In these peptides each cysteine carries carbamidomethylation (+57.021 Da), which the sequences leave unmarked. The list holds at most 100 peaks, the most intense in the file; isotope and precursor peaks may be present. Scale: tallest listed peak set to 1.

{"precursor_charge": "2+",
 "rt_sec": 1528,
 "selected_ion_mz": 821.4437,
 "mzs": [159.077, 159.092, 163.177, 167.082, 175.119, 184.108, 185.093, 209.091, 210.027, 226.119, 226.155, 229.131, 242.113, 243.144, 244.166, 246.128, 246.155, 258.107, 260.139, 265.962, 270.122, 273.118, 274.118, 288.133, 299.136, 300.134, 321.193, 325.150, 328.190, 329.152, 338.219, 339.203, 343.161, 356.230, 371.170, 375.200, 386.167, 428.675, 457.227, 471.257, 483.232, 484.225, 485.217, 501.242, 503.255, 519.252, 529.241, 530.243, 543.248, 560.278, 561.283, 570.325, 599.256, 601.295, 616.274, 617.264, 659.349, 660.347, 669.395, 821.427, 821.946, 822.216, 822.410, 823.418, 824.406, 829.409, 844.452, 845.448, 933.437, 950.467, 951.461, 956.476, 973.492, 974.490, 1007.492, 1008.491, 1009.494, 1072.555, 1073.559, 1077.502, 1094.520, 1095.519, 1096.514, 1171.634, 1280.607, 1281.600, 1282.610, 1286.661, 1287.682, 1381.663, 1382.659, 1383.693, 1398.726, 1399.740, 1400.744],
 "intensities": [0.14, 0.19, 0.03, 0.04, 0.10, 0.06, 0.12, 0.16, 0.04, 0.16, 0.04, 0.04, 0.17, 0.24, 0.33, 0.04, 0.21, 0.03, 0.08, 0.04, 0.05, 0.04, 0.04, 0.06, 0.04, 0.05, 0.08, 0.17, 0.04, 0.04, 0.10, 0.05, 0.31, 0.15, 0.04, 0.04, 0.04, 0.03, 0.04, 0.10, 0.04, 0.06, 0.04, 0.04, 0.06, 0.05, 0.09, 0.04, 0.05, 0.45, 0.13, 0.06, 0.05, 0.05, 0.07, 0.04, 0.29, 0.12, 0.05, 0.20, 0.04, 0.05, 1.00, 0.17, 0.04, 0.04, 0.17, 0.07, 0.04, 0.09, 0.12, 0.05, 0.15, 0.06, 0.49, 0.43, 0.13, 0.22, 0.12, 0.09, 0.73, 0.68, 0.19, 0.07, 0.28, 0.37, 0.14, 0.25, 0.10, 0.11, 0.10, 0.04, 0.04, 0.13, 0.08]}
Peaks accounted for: 244.166 [y2] | 1286.661 [y12] | 243.144 [b2] | 1072.555 [y10] | 844.452 [y8] | 226.119 [b2-NH3] | 973.492 [y9] | 356.230 [b3] | 1399.740 [y13] | 1073.559 [y10 isotope] | 338.219 [b3-H2O] | 471.257 [b4] | 1400.744 [y13 isotope] | 1171.634 [y11] | 974.490 [y9 isotope] | 570.325 [b5] | 956.476 [y9-NH3] | 669.395 [b6] | 339.203 [b3-NH3] | 1398.726 [b13] | 226.155 [y2-H2O] | 328.190 [int(LDV)]
Putative peptide: NKLDVVEGTTNNLPK, probability 0.99
Calculated mass: 1640.8733 Da; Intensity explained: 21%; Backbone bonds with an ion: 7 of 14; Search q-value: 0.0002; Order not fixed by the main ion series: N1-K2, G8-L13, P14-K15

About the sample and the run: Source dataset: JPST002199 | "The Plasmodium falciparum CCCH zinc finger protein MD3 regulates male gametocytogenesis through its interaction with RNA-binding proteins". Sample conditions: organism: Plasmodium falciparum. Protease used: trypsin. Ion dissociation was performed by HCD.